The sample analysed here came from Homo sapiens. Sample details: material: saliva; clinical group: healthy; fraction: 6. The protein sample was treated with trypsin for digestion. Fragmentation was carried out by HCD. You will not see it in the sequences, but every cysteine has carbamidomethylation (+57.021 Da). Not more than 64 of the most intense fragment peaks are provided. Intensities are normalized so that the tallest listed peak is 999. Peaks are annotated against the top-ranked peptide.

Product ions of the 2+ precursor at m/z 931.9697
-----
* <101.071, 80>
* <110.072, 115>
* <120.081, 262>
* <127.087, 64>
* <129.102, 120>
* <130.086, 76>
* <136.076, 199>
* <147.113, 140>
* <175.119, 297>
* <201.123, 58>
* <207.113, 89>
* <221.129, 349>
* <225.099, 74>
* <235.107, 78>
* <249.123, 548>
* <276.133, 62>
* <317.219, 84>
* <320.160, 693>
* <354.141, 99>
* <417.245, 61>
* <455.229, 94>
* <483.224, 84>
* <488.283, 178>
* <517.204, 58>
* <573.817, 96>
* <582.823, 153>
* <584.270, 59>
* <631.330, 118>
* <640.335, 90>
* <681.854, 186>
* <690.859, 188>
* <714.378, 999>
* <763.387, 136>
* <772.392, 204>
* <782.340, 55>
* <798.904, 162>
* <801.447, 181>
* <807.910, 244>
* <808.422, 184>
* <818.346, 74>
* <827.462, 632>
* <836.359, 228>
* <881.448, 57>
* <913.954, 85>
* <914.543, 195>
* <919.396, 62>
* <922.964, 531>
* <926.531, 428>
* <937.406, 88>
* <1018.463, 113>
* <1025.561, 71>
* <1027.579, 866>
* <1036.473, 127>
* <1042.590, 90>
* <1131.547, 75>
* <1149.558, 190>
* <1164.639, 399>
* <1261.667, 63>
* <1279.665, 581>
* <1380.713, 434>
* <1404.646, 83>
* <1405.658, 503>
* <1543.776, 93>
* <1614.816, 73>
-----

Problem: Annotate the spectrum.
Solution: 175.119 (y_1 +R); 417.245 (y_3 +LE); 488.283 (y_4 +A); 714.378 (y_6 +PE); 827.462 (y_7 +L); 926.531 (y_8 +V); 1027.579 (y_9 +T); 1164.639 (y_10 +H); 582.823 (y_10^2); 1279.665 (y_11 +N(deam)); 640.335 (y_11^2); 1380.713 (y_12 +T); 690.859 (y_12^2); 1543.776 (y_13 +Y); 772.392 (y_13^2); 1614.816 (y_14 +A); 807.910 (y_14^2); 881.448 (y_15^2 +F); 249.123 (b_2 +TF); 320.160 (b_3 +A); 483.224 (b_4 +Y); 584.270 (b_5 +T); 836.359 (b_7 +N(deam)H); 937.406 (b_8 +T); 1036.473 (b_9 +V); 1149.558 (b_10 +L); 573.817 (y_10-H2O^2); 631.330 (y_11-H2O^2); 681.854 (y_12-H2O^2); 763.387 (y_13-H2O^2); 798.904 (y_14-H2O^2); 818.346 (b_7-H2O); 919.396 (b_8-H2O); 1018.463 (b_9-H2O); 1131.547 (b_10-H2O); 221.129 (a_2); 455.229 (a_4); 922.964 (precursor-H2O^2); 201.123 (internal TV); 207.113 (internal AY-CO); 235.107 (internal AY); 354.141 (internal TN(deam)H); 517.204 (internal YTN(deam)H); 110.072 (immonium H); 120.081 (immonium F); 136.076 (immonium Y)

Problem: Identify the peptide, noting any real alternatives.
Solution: TFAYTN(deam)HTVLPEALER (0.99)

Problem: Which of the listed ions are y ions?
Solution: y1, y3, y4, y6, y7, y8, y9, y10, y11, y12, y13, y14 and y15.

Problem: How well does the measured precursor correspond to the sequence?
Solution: The calculated m/z is 931.9678, so the error is +2.0 ppm.